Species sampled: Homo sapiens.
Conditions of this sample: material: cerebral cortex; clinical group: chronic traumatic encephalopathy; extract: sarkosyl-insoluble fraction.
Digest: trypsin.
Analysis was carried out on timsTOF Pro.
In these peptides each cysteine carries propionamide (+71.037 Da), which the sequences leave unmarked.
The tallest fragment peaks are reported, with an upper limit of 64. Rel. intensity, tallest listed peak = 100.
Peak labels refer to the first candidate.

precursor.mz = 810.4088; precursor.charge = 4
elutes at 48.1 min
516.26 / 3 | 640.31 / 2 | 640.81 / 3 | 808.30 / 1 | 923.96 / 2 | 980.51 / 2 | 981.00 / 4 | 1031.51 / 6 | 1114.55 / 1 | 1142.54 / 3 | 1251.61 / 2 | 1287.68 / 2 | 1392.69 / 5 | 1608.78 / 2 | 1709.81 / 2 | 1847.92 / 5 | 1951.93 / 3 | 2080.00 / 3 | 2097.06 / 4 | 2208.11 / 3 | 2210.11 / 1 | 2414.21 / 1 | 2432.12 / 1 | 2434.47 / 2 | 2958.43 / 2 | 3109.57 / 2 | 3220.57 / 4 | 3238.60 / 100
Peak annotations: 3238.60 is p, 1031.51 is y9, 1392.69 is b12, 2097.06 is y18, 1142.54 is b10, 2208.11 is b19, 2080.00 is b18, 1951.93 is b17, 516.26 is y9^2, 1608.78 is b14, 1709.81 is b15, 980.51 is y17^2, 923.96 is y16^2, 640.31 is b11^2, 3109.57 is y27, 1287.68 is y11, 1114.55 is a10
Ranking:
1. ERQEEQSAAIHISETLEQKPHFESSTVK (prob. 90%)
Modifications: none
Chemical formula: C138H220N40O50
Explained intensity: 84%
From protein: Band 4.1-like protein 3 (EPB41L3, Q9Y2J2)
Species: Homo sapiens
Measured neutral mass: 3237.606 Da
Order taken from the database: R2-I10, S13-E14, L16-E17, P20-K28